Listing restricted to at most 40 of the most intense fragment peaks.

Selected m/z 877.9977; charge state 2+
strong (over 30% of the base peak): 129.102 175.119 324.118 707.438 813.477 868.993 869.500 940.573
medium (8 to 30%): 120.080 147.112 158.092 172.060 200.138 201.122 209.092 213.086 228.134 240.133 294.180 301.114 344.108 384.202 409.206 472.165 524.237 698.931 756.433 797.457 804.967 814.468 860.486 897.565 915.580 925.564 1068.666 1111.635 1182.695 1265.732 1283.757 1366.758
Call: EPDLSQKPRFLVGLR
Certainty: 0.60
Lower-ranked matches: something unlisted (0.40)
Precursor neutral mass: 1753.981 Da
Peak labels: 175.119: y1, 707.438: y12^2+, 813.477: y14^2+, 158.092: y1-NH3, 940.573: y8-NH3, 1068.666: y9-NH3, 1283.757: y11-NH3, 698.931: y12-NH3^2+, 756.433: y13-NH3^2+, 804.967: y14-NH3^2+, 209.092: b2-H2O, 324.118: b3-H2O, 524.237: b5-H2O, 868.993: prec-H2O^2+, 869.500: prec-NH3^2+, 201.122: int LS, 213.086: int PD, 120.080: immonium F

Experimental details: Recorded for this sample: run type: standard. Fragmented using HCD. Origin: chemical peptide synthesis.